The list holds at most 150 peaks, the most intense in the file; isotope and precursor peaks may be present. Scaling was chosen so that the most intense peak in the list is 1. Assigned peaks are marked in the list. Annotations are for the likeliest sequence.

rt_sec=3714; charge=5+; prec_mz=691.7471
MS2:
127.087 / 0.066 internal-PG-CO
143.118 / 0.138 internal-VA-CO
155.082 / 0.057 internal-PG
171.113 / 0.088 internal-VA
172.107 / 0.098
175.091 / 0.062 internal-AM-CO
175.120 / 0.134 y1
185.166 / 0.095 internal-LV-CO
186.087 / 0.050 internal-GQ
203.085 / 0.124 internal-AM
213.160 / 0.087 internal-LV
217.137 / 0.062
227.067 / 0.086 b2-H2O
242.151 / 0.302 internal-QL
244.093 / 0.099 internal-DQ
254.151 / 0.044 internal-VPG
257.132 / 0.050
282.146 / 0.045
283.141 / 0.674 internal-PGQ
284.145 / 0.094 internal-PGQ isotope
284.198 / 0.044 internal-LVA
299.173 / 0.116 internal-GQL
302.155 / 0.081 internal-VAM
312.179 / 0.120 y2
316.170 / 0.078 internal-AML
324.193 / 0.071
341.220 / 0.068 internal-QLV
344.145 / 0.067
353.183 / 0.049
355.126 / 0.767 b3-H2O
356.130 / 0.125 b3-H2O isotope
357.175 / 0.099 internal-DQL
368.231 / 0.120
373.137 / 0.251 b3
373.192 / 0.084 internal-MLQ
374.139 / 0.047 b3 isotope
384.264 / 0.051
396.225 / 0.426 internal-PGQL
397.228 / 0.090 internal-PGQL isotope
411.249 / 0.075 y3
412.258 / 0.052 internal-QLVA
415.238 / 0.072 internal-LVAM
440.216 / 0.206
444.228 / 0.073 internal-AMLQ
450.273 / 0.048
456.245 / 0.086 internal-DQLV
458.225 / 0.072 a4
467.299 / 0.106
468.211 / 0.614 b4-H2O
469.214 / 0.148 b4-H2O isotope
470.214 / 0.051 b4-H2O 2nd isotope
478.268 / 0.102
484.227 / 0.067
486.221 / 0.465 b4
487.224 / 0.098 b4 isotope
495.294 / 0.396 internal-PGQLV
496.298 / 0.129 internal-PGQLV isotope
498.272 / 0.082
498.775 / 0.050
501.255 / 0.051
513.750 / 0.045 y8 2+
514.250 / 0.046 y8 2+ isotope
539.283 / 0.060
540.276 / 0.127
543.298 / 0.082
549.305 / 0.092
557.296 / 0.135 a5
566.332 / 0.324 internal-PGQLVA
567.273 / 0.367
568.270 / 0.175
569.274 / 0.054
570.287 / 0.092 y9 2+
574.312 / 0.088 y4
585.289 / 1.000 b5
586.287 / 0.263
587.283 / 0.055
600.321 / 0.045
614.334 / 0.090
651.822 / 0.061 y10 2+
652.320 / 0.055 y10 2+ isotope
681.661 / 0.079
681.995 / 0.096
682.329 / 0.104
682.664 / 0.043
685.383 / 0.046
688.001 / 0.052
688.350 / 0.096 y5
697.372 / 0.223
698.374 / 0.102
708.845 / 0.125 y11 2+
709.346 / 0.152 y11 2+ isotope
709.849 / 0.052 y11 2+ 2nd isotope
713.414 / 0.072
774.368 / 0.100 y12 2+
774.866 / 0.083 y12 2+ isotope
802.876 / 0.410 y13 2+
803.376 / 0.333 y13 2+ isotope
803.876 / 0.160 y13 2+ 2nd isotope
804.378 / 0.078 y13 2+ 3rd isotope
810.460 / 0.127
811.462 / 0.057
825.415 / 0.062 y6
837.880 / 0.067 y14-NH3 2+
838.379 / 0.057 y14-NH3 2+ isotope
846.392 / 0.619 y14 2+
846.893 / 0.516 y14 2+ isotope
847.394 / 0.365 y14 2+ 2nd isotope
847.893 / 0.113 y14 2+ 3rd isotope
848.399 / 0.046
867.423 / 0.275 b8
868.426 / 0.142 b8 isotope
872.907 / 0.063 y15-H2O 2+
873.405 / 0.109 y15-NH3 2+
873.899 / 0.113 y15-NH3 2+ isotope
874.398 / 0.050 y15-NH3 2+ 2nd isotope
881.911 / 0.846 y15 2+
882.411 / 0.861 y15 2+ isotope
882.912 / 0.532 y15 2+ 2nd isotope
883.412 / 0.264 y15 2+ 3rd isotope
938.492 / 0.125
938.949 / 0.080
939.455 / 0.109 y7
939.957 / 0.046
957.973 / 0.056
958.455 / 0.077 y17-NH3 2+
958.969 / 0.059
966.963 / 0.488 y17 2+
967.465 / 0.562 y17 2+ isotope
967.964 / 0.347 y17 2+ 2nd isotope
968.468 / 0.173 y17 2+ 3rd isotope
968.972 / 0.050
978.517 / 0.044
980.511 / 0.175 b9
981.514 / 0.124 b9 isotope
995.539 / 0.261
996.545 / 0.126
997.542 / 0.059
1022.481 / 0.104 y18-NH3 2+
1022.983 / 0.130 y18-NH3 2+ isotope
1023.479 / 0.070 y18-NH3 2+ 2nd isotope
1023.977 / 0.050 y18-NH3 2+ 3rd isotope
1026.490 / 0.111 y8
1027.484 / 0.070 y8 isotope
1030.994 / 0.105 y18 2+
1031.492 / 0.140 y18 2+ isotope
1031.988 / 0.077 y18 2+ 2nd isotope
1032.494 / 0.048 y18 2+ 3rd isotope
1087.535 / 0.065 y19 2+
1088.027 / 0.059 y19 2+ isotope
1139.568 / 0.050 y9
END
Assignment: EDQLVPGQLVAMLQGIASGMNYLSNHNYVHR, 99%
Chemical formula: C150H236N44O46S2 | Error: +2.0 ppm | Matched intensity: 80% | Bond coverage: 23 of 30 | Source protein: Ephrin type-A receptor 1 (EPHA1, P21709) | Location: 718-748 | Taxon: Homo sapiens | Observed mass: 3453.699 Da

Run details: Sample: Homo sapiens. The digestion used trypsin. Fragmentation by HCD.